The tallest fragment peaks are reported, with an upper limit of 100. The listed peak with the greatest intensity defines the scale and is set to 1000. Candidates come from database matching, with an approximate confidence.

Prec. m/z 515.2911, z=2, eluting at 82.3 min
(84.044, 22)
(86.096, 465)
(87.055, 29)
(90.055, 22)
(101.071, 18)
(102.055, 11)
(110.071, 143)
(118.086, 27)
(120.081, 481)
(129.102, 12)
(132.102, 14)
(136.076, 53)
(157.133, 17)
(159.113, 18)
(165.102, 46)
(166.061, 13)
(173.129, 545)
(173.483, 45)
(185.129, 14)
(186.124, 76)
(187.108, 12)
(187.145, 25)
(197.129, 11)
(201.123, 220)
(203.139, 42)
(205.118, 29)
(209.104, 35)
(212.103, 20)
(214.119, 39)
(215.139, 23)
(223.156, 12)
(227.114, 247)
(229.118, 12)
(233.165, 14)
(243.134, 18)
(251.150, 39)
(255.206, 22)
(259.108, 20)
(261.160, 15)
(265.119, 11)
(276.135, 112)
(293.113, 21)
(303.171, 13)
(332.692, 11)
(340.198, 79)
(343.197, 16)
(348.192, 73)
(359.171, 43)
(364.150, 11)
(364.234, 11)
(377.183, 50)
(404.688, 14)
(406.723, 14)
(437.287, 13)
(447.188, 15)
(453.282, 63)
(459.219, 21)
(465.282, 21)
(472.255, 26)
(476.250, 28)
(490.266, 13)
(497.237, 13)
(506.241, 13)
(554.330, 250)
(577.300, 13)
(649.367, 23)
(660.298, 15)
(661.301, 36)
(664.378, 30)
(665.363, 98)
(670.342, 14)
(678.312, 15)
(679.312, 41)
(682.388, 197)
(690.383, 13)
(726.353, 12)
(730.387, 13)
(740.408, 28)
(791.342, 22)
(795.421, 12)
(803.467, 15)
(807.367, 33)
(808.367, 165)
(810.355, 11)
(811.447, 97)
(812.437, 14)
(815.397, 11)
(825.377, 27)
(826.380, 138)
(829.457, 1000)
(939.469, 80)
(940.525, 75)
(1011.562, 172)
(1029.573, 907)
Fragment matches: 90.06 y1 +A; 227.11 y2 +H; 340.20 y3 +I; 453.28 y4 +I; 554.33 y5 +T; 682.39 y6 +Q; 829.46 y7 +F; 201.12 b2 +SL; 348.19 b3 +F; 476.25 b4 +Q; 577.30 b5 +T; 690.38 b6 +I; 803.47 b7 +I; 940.53 b8 +H; 209.10 y2-H2O; 664.38 y6-H2O; 665.36 y6-NH3; 332.69 y6-H2O++; 811.45 y7-H2O; 812.44 y7-NH3; 406.72 y7-NH3++; 459.22 b4-NH3; 173.13 a2; 1029.57 precursor; 187.15 int TI-CO; 197.13 int TI-H2O; 215.14 int TI; 223.16 int IH-CO; 233.17 int LF-CO; 251.15 int IH; 261.16 int LF; 276.14 int FQ; 343.20 int QTI; 359.17 int FQT-H2O; 364.23 int IIH; 377.18 int FQT; 465.28 int TIIH; 490.27 int LFQT; 84.04 imm Q-NH3; 86.10 imm L/I; 101.07 imm Q; 110.07 imm H; 120.08 imm F
Ranked matches:
* SLFQTIIHA: 0.99
Molecular formula: C48H76N12O13
Calculated monoisotopic mass: 1028.5655 Da
Bonds covered: 7 of 8
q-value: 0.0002
Organism: Homo sapiens
Neutral mass: 1028.568 Da

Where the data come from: The sample was sourced from Homo sapiens. Sample conditions: run type: fraction series; strain: SK-N-MC expressing HLA-A*02:01; material: cells; health: Ewing sarcoma; treatment: untreated; extract: HLA class I peptides (bb7.2 immunoprecipitation); fraction: 4. Digestion: none; peptides measured without protease treatment. Instrument = Orbitrap Fusion.